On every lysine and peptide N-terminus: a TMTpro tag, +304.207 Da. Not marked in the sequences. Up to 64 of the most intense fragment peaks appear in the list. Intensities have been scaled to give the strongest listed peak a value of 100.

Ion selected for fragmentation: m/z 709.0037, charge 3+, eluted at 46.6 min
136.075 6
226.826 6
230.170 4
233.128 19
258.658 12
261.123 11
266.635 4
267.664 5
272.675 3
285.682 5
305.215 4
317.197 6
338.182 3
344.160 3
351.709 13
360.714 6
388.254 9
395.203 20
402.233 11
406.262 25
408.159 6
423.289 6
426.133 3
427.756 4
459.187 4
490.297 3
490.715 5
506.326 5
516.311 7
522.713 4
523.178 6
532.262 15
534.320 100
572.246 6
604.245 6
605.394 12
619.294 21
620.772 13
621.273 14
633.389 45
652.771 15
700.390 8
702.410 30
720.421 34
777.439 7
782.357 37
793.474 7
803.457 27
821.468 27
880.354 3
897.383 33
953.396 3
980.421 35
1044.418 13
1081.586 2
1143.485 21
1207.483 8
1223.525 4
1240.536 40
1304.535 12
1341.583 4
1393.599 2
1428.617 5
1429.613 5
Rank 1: TQVSTPYM[Oxidation]DYSHGYR - 99%
Calculated monoisotopic mass: 2123.9907 Da
Precursor mass error: -0.7 ppm
Intensity explained: 85%
Protein's organism: Bdellovibrio bacteriovorus
Observed mass: 2123.989 Da
Annotation: 136.075 is imm(Y); 233.128 is PY-CO internal; 261.123 is PY internal; 266.635 is y4 2+; 305.215 is whole tag; 338.182 is y2; 395.203 is y3; 406.262 is b1; 408.159 is PYM[Oxidation] internal; 426.133 is YM[Oxidation]D internal; 490.715 is y8-CH4SO 2+; 506.326 is a2; 516.311 is b2-H2O; 522.713 is y8 2+; 532.262 is y4; 534.320 is b2; 572.246 is y9-CH4SO 2+; 604.245 is y9 2+; 605.394 is a3; 619.294 is y5; 620.772 is y10-CH4SO 2+; 621.273 is y10-CH4SO 2+ 13C; 633.389 is b3; 652.771 is y10 2+; 702.410 is b4-H2O; 720.421 is b4; 782.357 is y6; 793.474 is a5; 803.457 is b5-H2O; 821.468 is b5; 880.354 is y7-NH3; 897.383 is y7; 980.421 is y8-CH4SO; 1044.418 is y8; 1081.586 is b7; 1143.485 is y9-CH4SO; 1207.483 is y9; 1240.536 is y10-CH4SO; 1304.535 is y10; 1341.583 is y11-CH4SO; 1428.617 is y12-CH4SO; 1429.613 is y12-CH4SO 13C

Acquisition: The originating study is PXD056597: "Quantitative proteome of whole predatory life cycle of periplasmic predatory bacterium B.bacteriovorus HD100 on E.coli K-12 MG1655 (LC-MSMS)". The sample originates from Bdellovibrio bacteriovorus HD100. Digestion of the proteins employed trypsin. The instrument used was Orbitrap Fusion Lumos.